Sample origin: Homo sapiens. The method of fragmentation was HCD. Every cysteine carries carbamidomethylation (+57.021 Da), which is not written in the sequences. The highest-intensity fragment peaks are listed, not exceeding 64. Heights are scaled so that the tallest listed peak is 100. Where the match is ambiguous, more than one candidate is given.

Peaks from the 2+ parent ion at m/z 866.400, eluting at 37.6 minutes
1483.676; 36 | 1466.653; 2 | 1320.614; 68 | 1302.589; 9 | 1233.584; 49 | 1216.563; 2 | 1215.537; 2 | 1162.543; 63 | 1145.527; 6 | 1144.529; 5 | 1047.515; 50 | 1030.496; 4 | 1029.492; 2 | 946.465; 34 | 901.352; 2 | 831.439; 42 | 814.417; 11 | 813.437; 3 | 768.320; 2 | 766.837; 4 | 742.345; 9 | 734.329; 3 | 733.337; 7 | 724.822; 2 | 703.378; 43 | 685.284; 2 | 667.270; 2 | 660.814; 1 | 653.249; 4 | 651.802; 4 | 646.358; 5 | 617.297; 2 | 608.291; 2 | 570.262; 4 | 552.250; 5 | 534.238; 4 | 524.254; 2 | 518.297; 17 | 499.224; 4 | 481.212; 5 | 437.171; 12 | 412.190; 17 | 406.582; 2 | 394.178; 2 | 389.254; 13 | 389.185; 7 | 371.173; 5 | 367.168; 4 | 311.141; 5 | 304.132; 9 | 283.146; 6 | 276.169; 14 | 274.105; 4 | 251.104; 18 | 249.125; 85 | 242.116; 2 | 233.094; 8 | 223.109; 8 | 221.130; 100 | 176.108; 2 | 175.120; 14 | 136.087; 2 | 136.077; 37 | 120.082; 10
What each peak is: 175.12 is y(1), 276.17 is y(2), 389.25 is y(3), 518.30 is y(4), 646.36 is y(5), 703.38 is y(6), 831.44 is y(7), 946.47 is y(8), 1047.52 is y(9), 1162.54 is y(10), 1233.58 is y(11), 617.30 is y(11)++, 1320.61 is y(12), 660.81 is y(12)++, 1483.68 is y(13), 742.35 is y(13)++, 249.13 is b(2), 412.19 is b(3), 499.22 is b(4), 570.26 is b(5), 685.28 is b(6), 813.44 is y(7)-H2O, 814.42 is y(7)-NH3, 1030.50 is y(9)-NH3, 1144.53 is y(10)-H2O, 1145.53 is y(10)-NH3, 1216.56 is y(11)-NH3, 608.29 is y(11)-H2O++, 1302.59 is y(12)-H2O, 651.80 is y(12)-H2O++, 1466.65 is y(13)-NH3, 733.34 is y(13)-H2O++, 394.18 is b(3)-H2O, 481.21 is b(4)-H2O, 552.25 is b(5)-H2O, 768.32 is b(7)-H2O, 221.13 is a(2), 223.11 is internal YS-CO, 233.09 is internal YS-H2O, 251.10 is internal YS, 274.11 is internal SAD, 283.15 is internal FY-CO, 311.14 is internal FY, 437.17 is internal YSAD, 120.08 is imm. F, 136.08 is imm. Y
Suggested sequence: TFYSADTDQGQELTR
Confidence in the match: 99%
Monoisotopic mass: 1730.7748 Da; Explained intensity: 93%; Precursor neutral mass: 1730.785 Da; Order taken from the database: T1-F2